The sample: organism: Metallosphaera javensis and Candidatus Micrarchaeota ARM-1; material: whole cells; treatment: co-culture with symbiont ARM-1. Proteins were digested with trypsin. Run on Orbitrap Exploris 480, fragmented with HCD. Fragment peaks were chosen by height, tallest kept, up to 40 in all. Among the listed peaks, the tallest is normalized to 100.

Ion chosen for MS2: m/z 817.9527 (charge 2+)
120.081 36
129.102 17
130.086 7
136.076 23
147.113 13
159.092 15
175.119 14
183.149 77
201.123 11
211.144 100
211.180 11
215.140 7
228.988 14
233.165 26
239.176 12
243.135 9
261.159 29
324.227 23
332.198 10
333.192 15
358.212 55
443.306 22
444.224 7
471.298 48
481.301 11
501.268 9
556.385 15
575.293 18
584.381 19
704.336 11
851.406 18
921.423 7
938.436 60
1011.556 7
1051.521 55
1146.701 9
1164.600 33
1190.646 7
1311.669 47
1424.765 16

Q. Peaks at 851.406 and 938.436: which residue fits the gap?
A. Between the peaks lies a gap of 87.030, matching serine (S), for which the residue mass is 87.032.

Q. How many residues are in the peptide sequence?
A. Residues: 13.

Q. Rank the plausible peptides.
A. {"LPIFIISFENQWK": "99%"}

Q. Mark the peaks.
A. imm. F at 120.081 | y1-H2O at 129.102 | y1-NH3 at 130.086 | y1 at 147.113 | imm. W at 159.092 | a2 at 183.149 | int IS at 201.123 | b2 at 211.144 | int IF-CO at 233.165 | int IF at 261.159 | b3 at 324.227 | y2 at 333.192 | int PIF at 358.212 | y3-NH3 at 444.224 | b4 at 471.298 | a5 at 556.385 | y4 at 575.293 | b5 at 584.381 | y5 at 704.336 | y6 at 851.406 | y7 at 938.436 | y8 at 1051.521 | y9 at 1164.600 | y10 at 1311.669 | y11 at 1424.765

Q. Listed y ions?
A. y1, y2, y4, y5, y6, y7, y8, y9, y10 and y11.

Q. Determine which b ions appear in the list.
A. b2, b3, b4 and b5.

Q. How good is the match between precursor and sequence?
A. Theoretical m/z 817.9507; mass error +2.5 ppm.

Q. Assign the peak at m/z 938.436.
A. m/z 938.436 is y7: the last 7 residues (SFENQWK), charge 1+.